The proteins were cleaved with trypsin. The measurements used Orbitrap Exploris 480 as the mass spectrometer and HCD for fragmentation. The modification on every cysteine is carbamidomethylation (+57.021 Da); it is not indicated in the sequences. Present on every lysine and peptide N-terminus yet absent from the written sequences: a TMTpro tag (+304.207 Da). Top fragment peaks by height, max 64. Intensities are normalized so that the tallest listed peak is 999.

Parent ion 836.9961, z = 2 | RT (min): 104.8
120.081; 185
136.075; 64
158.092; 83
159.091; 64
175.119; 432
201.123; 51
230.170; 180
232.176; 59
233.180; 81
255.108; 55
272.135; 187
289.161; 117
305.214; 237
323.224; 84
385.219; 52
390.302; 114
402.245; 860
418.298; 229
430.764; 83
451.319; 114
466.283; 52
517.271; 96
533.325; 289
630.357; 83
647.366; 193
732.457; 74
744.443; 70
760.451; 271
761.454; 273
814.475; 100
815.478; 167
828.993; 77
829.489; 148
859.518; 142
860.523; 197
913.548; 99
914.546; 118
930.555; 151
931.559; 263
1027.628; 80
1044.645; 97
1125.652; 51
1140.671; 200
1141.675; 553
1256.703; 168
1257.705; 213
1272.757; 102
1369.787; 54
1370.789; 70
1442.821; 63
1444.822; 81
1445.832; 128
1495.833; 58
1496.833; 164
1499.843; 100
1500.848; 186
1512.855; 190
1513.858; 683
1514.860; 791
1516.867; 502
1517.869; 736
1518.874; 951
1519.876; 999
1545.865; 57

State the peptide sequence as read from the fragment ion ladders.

Precursor record: m/z 836.9961 | charge 2+ | neutral mass 1671.978 Da.

y ions, from the C-terminus, starting at water plus a proton (19.018):
y1 175.119: +156.101 = R
y2 289.161: +114.042 = N
y3 402.245: +113.084 = L/I
y4 517.271: +115.026 = D
y5 630.357: +113.086 = L/I
y7 814.475: +184.118 = perhaps A + L/I (order unknown)
y8 913.548: +99.073 = V
y10 1140.671: +227.123 = perhaps A + R, or L/I + N, or Q + V (order unknown)
Step from the last y ion to MH+: 532.31 = perhaps D + L/I, or E + V, or M + P, after taking off the terminal +304.21 (order unknown)

b series, read from the N-terminus, beginning at a proton (1.007):
b1 418.298: +417.291 = L/I with the terminal +304.21
b2 533.325: +115.027 = D
b3 647.366: +114.041 = N
b4 760.451: +113.085 = L/I
b5 859.518: +99.067 = V
b6 930.555: +71.037 = A

b 930.555 plus y 630.357 differs from the neutral mass plus two protons by 113.08 = L/I

matched_peptide = LDNLVAILDINR; calculated_mass = 1671.984 Da. The steps do not tell L from I, so the letters chosen there are not shown by the ladders.

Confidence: confident
Labelled peaks:
402.245 → y3
175.119 → y1
533.325 → b2
760.451 → b4
305.214 → whole tag
418.298 → b1
1140.671 → y10
647.366 → b3
272.135 → y2-NH3
930.555 → b6
859.518 → b5
289.161 → y2
390.302 → a1
814.475 → y7
913.548 → y8
517.271 → y4
158.092 → y1-NH3
630.357 → y5
732.457 → a4
385.219 → y3-NH3